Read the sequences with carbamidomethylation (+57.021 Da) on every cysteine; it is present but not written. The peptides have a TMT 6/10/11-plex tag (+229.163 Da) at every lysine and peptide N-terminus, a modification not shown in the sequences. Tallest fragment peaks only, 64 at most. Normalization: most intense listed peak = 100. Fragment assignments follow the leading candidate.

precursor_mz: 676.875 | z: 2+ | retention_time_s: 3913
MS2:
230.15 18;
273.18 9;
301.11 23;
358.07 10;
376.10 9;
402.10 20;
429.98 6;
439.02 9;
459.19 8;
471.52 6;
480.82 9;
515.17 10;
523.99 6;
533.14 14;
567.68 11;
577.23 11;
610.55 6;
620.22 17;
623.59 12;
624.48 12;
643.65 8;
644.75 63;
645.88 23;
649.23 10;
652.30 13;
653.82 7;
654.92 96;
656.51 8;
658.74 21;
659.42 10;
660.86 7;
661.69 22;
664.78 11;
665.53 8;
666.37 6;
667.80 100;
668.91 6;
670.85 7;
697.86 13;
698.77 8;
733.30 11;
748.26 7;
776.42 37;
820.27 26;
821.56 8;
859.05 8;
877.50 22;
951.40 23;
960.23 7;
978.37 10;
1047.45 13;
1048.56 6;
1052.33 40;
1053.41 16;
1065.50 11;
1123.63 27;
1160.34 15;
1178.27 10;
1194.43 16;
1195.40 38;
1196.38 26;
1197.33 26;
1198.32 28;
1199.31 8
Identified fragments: 577.23 is y5, 733.30 is y7, 820.27 is y8, 951.40 is y9, 1052.33 is y10, 301.11 is b1, 402.10 is b2, 533.14 is b3, 620.22 is b4, 776.42 is b6, 877.50 is b7, 978.37 is b8, 1065.50 is b9, 459.19 is y4-NH3, 515.17 is b3-H2O, 960.23 is b8-H2O, 1047.45 is b9-H2O, 273.18 is a1, 748.26 is a6, 358.07 is y3-NH3 or y7-H2O++, 667.80 is parent-H2O++, 1048.56 is b9-H2O isotope, 1053.41 is y10 isotope
First choice: ATMSGVTTSLR, probability 99%
Chemical formula: C53[13C]4H102N15[15N]O19S
Theoretical neutral mass: 1351.7332 Da
Cleavages seen: 8 of 10
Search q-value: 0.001
Measured neutral mass: 1351.735 Da
Residues the ladder does not order: G5-V6, L10-R11

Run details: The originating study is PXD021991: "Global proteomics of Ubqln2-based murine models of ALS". The study's record names Homo sapiens and Mus musculus. Experimental condition: material: hippocampus; tmt channels: Ubqln2 knockout and wild type littermates mixed; method: TMT10-plex SPS-MS3, Orbitrap Fusion; fraction: 7. The proteins were cleaved with trypsin. Acquired with CID fragmentation. Fragment m/z values are accurate only to about 0.5.